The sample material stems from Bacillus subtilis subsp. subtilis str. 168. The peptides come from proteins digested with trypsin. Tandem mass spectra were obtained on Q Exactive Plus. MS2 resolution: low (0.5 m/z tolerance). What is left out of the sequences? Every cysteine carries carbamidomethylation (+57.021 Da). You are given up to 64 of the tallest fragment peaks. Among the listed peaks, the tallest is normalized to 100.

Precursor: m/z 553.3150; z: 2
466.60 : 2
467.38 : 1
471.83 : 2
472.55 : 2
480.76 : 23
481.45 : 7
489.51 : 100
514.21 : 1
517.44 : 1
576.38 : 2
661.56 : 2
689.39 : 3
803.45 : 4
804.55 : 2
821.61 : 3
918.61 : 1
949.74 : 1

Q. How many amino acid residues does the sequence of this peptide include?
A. A total of 9 residues.

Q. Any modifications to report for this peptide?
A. No modification to report.

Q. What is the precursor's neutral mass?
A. The neutral mass is 1104.615 Da, from (m/z − 1.00728) × 2.

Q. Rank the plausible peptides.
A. RGFTNINRK (prob. 0.99)

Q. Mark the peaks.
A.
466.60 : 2 ?
467.38 : 1 ?
471.83 : 2 ?
472.55 : 2 ?
480.76 : 23 b8^2
481.45 : 7 ?
489.51 : 100 ?
514.21 : 1 ?
517.44 : 1 ?
576.38 : 2 b5
661.56 : 2 ?
689.39 : 3 b6
803.45 : 4 b7
804.55 : 2 b7+i
821.61 : 3 ?
918.61 : 1 ?
949.74 : 1 ?

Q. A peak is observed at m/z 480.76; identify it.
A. m/z 480.76 is labelled b8^2, which refers to the first 8 residues (RGFTNINR), charge 2+.

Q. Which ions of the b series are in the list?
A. b5, b6, b7 and b8.